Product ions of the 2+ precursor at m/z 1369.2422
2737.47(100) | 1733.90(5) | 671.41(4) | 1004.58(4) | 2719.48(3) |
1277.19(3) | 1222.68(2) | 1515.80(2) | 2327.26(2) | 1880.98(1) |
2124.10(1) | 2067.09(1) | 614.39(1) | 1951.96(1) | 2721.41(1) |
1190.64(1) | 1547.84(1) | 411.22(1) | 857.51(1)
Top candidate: AIPEAITELQRPVEADFSVGPSGLIK (confidence 90%)
PTMs: none; Theoretical neutral mass: 2736.4698 Da; Error: +0.0 ppm; Intensity explained: 96%; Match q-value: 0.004; Protein: Vitellogenin (NEMVEDRAFT_v1g205229, A7S177); Location: 163-188; Taxon: Nematostella vectensis; Measured neutral mass: 2736.470 Da; Cleavage: one end was not made by the enzyme; Stretches of unproven order: A1-I2, P3-E4, A5-R11, P12-E14, A15-D16, S18-V19, P21-K26
Matched peaks: 411.22 -> b_4, 614.39 -> y_6, 671.41 -> y_7, 857.51 -> y_9, 1004.58 -> y_10, 1190.64 -> y_12, 1222.68 -> b_11, 1277.19 -> y_24++, 1515.80 -> y_15, 1547.84 -> b_14, 1733.90 -> b_16, 1880.98 -> b_17, 2067.09 -> b_19, 2124.10 -> b_20, 2327.26 -> y_22, 2737.47 -> p

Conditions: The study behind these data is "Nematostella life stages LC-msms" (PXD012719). The sample is from Nematostella vectensis. Digestion was done with trypsin. The experiment used Q Exactive as its mass spectrometer. Note that fragments of known charge are reported as if singly charged.